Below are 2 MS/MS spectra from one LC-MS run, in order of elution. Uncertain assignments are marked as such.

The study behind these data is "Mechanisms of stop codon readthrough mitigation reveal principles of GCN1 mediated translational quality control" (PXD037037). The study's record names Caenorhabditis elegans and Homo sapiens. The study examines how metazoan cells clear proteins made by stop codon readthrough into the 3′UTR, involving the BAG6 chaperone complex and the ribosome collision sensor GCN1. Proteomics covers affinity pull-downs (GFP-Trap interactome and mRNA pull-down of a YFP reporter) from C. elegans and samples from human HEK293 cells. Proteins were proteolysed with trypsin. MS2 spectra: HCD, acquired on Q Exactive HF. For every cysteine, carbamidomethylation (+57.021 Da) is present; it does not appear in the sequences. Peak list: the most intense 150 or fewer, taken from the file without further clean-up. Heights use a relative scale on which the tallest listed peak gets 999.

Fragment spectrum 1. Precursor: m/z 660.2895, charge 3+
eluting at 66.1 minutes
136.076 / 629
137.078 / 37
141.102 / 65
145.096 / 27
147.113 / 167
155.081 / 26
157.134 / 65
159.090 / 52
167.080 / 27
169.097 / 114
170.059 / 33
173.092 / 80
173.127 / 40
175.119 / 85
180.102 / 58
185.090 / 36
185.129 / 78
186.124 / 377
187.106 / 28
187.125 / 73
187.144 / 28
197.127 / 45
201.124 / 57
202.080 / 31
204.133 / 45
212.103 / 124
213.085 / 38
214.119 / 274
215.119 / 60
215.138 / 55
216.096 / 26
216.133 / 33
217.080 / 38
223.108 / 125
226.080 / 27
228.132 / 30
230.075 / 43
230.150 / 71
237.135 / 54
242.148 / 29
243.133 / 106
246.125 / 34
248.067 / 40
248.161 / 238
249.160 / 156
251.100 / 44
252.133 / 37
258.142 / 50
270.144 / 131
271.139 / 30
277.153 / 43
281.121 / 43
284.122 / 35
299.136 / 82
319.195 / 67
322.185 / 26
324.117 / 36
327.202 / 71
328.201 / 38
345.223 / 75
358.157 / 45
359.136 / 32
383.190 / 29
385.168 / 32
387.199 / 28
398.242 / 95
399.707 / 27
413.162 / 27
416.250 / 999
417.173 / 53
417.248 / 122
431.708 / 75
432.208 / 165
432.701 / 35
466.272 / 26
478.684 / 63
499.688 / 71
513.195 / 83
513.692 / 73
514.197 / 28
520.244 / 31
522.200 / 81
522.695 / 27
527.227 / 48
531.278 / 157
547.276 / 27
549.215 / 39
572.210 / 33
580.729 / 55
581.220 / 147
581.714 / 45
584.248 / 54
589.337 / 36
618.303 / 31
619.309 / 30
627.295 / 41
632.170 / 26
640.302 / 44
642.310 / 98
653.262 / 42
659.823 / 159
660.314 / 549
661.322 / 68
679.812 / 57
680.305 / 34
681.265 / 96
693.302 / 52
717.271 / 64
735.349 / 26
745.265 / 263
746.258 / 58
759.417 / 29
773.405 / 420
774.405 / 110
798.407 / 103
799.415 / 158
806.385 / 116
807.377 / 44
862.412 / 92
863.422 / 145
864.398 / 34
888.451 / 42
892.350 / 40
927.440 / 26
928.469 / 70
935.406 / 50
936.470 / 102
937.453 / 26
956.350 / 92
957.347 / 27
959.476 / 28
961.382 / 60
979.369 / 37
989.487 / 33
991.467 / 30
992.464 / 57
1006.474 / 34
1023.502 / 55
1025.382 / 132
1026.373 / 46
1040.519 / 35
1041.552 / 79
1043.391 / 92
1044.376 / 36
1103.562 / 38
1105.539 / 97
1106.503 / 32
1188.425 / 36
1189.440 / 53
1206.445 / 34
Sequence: LM[Oxidation]EHGCPN[Deamidated]SYIEDPATK (65%) or LMEH[Oxidation]GCPN[Deamidated]SYIEDPATK (5%)
The fragments leave the site open.
Fragment assignments (top candidate): 416.250 -> y4; 136.076 -> imm. Y; 773.405 -> y7; 248.161 -> y2; 147.113 -> y1; 531.278 -> y5; 1025.382 -> b9-H2O; 270.144 -> PAT internal; 774.405 -> y7 iso1; 936.470 -> y8; 642.310 -> y6-H2O; 398.242 -> y4-H2O; 1043.391 -> b9; 956.350 -> b8; 513.195 -> b9-H2O++; 522.200 -> b9++; 513.692 -> b9-H2O++ iso1; 230.150 -> y2-H2O; 319.195 -> y3; 478.684 -> b8++; 1023.502 -> y9; 584.248 -> b5; 1189.440 -> b10-NH3; 527.227 -> b4; 197.127 -> b2-CH4SO; 252.133 -> PAT-H2O internal; 137.078 -> imm. Y iso1; 284.122 -> DPA internal; 1006.474 -> y9-NH3; 1206.445 -> b10; 514.197 -> b9-H2O++ iso2; 957.347 -> b8 iso1

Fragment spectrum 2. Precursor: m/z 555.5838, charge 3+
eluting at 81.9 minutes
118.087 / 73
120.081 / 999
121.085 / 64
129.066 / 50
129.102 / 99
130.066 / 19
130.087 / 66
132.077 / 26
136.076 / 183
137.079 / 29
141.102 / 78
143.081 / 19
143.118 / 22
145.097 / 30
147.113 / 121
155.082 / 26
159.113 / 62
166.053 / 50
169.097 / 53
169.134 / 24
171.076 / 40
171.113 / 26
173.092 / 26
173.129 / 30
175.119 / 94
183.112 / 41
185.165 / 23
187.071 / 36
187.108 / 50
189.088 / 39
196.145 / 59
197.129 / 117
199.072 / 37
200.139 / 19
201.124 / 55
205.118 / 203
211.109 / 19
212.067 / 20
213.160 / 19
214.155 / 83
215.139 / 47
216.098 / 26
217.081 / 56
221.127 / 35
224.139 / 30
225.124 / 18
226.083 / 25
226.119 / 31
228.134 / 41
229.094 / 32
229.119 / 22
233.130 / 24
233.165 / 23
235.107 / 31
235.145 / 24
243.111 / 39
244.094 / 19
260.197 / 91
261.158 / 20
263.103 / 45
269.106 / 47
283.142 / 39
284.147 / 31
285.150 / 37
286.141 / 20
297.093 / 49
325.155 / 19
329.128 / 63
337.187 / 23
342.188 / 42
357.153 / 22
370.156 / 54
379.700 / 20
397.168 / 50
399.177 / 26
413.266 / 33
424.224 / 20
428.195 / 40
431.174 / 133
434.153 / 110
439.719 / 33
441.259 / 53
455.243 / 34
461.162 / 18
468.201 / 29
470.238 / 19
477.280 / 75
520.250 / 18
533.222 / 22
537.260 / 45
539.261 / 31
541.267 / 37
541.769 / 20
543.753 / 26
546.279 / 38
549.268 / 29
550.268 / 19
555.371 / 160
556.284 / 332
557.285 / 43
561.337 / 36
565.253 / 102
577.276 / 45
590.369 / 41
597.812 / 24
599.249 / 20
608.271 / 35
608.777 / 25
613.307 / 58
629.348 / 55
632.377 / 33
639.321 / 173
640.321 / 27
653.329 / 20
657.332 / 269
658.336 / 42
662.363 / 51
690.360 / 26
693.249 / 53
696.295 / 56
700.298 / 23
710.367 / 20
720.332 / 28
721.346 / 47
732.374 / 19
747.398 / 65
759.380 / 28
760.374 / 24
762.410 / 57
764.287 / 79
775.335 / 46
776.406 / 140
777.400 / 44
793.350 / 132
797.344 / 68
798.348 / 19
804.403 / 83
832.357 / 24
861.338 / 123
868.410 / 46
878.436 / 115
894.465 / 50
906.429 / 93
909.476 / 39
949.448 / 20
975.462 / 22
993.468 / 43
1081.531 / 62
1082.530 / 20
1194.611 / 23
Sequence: RANVDTFPACVHMM[Oxidation] (75%) or RANVDTFPACVHM[Oxidation]M (20%)
The fragments leave the site open.
Fragment assignments (top candidate): 120.081 -> imm. F; 657.332 -> b6; 639.321 -> b6-H2O; 776.406 -> a7; 431.174 -> y7++; 861.338 -> y7; 434.153 -> y3; 565.253 -> PACVH internal; 804.403 -> b7; 764.287 -> y6; 797.344 -> y7-CH4SO; 121.085 -> imm. F iso1; 329.128 -> PAC internal; 696.295 -> PACVHM internal; 370.156 -> y3-CH4SO; 441.259 -> b4; 693.249 -> y5; 397.168 -> CVH internal; 166.053 -> y1; 297.093 -> y2; 658.336 -> b6 iso1; 342.188 -> b3; 428.195 -> PACV internal; 539.261 -> b5-NH3; 468.201 -> ACVH internal; 640.321 -> b6-H2O iso1; 399.177 -> y7-CH4SO++; 533.222 -> y4; 424.224 -> b4-NH3; 798.348 -> y7-CH4SO iso1